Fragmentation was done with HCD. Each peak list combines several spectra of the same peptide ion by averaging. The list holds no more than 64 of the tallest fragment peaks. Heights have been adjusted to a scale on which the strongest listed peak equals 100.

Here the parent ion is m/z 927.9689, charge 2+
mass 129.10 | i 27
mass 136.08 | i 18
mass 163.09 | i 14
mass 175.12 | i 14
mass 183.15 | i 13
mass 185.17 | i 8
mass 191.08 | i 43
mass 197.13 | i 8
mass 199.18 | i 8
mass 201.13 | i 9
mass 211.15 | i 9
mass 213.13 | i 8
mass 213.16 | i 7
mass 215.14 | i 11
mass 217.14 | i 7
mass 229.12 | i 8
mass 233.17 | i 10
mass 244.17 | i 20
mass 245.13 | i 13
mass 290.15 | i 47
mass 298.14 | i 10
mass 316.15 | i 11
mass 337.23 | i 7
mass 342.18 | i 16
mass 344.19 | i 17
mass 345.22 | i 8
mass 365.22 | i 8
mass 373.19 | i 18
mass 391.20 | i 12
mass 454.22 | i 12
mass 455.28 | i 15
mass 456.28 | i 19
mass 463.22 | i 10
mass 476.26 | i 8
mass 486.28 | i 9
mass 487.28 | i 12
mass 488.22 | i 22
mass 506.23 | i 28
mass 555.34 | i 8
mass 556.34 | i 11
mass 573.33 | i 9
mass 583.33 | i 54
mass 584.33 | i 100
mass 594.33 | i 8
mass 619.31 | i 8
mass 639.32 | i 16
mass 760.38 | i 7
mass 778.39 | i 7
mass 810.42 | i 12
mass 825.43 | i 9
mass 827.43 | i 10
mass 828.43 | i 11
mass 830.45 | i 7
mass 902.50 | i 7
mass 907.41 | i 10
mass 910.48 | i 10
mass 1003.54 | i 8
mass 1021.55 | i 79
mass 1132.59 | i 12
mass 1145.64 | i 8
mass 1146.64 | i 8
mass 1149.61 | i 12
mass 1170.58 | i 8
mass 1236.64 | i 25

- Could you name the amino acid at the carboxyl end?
  K (lysine).

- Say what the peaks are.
  244.17 y(2) +PK; 345.22 y(3) +T; 476.26 y(4) +M; 639.32 y(5) +Y; 825.43 y(7) +SV; 1021.55 y(9) +PV; 1149.61 y(10) +Q; 1236.64 y(11) +S; 191.08 b(1) +[+43.0058]-F; 290.15 b(2) +V; 391.20 b(3) +T; 506.23 b(4) +D; 619.31 b(5) +L; 129.10 y(1)-H2O; 1003.54 y(9)-H2O; 1132.59 y(10)-NH3; 373.19 b(3)-H2O; 488.22 b(4)-H2O; 163.09 a(1); 197.13 int. PV; 201.13 int. VT; 229.12 int. DL; 298.14 int. VTD-H2O; 316.15 int. VTD; 136.08 imm Y

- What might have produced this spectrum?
  [+43.0058]-FVTDLSQPVSVYMTPK (prob. 99%)

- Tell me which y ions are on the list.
  y2, y3, y4, y5, y7, y9, y10 and y11.

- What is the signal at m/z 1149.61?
  The m/z 1149.61 peak is y(10), meaning the last 10 residues (QPVSVYMTPK), charge 1+.

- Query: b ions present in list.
  b1, b2, b3, b4 and b5.